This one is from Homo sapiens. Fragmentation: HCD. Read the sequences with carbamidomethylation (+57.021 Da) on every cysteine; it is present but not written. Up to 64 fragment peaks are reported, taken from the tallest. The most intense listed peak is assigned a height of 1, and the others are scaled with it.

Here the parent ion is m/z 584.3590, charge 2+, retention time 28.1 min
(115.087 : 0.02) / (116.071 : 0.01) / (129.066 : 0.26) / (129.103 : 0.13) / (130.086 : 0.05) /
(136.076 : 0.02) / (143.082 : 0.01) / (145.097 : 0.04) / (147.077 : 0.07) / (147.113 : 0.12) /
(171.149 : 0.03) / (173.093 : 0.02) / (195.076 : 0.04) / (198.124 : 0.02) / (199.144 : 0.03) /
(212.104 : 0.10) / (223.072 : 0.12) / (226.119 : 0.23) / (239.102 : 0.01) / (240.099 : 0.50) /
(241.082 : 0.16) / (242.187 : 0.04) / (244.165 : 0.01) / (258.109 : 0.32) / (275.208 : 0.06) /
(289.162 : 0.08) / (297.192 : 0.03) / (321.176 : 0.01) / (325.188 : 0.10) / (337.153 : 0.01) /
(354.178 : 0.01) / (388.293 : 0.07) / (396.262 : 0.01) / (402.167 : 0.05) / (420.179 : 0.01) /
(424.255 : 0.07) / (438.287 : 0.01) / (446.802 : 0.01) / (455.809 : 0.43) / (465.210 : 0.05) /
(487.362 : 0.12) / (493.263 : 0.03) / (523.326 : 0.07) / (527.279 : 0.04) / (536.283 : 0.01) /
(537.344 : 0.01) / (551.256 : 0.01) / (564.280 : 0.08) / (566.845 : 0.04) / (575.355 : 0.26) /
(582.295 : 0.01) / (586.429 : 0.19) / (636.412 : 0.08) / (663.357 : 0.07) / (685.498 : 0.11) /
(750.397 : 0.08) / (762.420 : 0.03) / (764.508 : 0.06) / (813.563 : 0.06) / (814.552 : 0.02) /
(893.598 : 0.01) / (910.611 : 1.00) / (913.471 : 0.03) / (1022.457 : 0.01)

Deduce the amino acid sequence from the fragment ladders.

Precursor at m/z 584.3590 and 2+, hence neutral mass 1166.703 Da.

y ladder (C-terminus first), start = water + proton (19.018):
y1 147.113: +128.095 = K
y2 275.208: +128.095 = K
y3 388.293: +113.085 = L/I
y4 487.362: +99.069 = V
y5 586.429: +99.067 = V
y6 685.498: +99.069 = V
y7 813.563: +128.065 = Q
y8 910.611: +97.048 = P
The whole peptide (MH+) lies 257.10 above the last y ion, matching a gap that fits A + W, or C(+57.02) + P, or E + Q (order open)

From the N-terminus, the b series, with one proton (1.007) as its origin:
b2 258.109: +257.102 = a gap that fits A + W, or C(+57.02) + P, or E + Q (order open)
b 582.295: +324.186 = unidentified residues

That gives <gap 257.102>PQVVVLKK; these steps do not settle the rest. Mass does not tell L from I, so L stands for either.

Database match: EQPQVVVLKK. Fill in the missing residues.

The gap of 257.102 is EQ, calculated 257.101.
Its calculated mass is 1166.702 Da, and the precursor gives 1166.703.

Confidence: 99%
Matched peaks: 129.10 (y1-18); 130.09 (y1-17); 147.11 (y1); 171.15 (int. VV-28); 198.12 (int. QP-28); 199.14 (int. VV); 226.12 (int. QP); 240.10 (b2-18); 241.08 (b2-17); 242.19 (int. LK); 258.11 (b2); 275.21 (y2); 325.19 (int. PQV); 337.15 (b3-18); 354.18 (int. QPQ); 388.29 (y3); 424.26 (int. PQVV); 455.81 (y8^2); 465.21 (b4-18); 487.36 (y4); 523.33 (int. PQVVV); 564.28 (b5-18); 575.36 (prec-18^2); 582.30 (b5); 586.43 (y5); 636.41 (int. PQVVVL); 685.50 (y6); 762.42 (b7-18); 813.56 (y7); 910.61 (y8)